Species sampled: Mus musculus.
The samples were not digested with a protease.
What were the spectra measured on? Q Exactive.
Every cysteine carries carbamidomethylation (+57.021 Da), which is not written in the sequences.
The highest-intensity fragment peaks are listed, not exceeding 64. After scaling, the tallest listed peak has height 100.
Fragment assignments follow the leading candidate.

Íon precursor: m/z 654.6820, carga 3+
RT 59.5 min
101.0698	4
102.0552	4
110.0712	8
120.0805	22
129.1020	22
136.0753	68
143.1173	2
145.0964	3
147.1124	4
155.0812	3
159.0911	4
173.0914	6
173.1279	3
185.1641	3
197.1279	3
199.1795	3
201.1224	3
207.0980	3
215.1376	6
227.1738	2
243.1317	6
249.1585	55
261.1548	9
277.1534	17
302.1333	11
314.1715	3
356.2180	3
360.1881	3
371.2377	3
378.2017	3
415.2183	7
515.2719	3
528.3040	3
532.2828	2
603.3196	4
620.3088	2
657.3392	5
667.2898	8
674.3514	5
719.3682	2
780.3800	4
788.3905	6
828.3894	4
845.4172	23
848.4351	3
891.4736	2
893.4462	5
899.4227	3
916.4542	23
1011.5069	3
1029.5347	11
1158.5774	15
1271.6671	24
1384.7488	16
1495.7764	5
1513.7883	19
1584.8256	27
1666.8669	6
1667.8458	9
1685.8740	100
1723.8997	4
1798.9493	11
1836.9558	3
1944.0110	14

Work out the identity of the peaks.
  102.0552 imm E
  129.1020 y1-H2O
  136.0753 imm Y
  145.0964 int. TA-CO
  147.1124 y1
  155.0812 int. TA-H2O
  173.0914 int. TA
  197.1279 int. LT-H2O
  199.1795 int. IL-CO
  215.1376 int. LT
  227.1738 int. IL
  243.1317 int. EI
  249.1585 a2
  261.1548 y2
  277.1534 b2
  302.1333 int. TAE
  314.1715 int. AEI
  356.2180 int. EIL
  360.1881 b3-H2O
  378.2017 b3
  415.2183 int. LTAE
  515.2719 y10 2+
  532.2828 y4
  603.3196 y5
  674.3514 y6
  788.3905 y7
  828.3894 y8-NH3
  845.4172 y8
  891.4736 y17-NH3 2+
  899.4227 y9-NH3
  916.4542 y9
  1029.5347 y10
  1158.5774 y11
  1271.6671 y12
  1384.7488 y13
  1495.7764 y14-H2O
  1513.7883 y14
  1584.8256 y15
  1667.8458 y16-H2O
  1685.8740 y16
  1798.9493 y17

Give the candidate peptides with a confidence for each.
{"YLTAEILELAGNAARDNK": 0.99}

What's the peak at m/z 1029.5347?
m/z 1029.5347 = y10; the last 10 residues (LAGNAARDNK), charge 1+.

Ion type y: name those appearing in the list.
y1, y2, y4, y5, y6, y7, y8, y9, y10, y11, y12, y13, y14, y15, y16 and y17.

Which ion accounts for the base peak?
The ion observed at m/z 1685.8740 is y16. It represents the last 16 residues (TAEILELAGNAARDNK), charge 1+.

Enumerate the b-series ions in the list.
b2 and b3.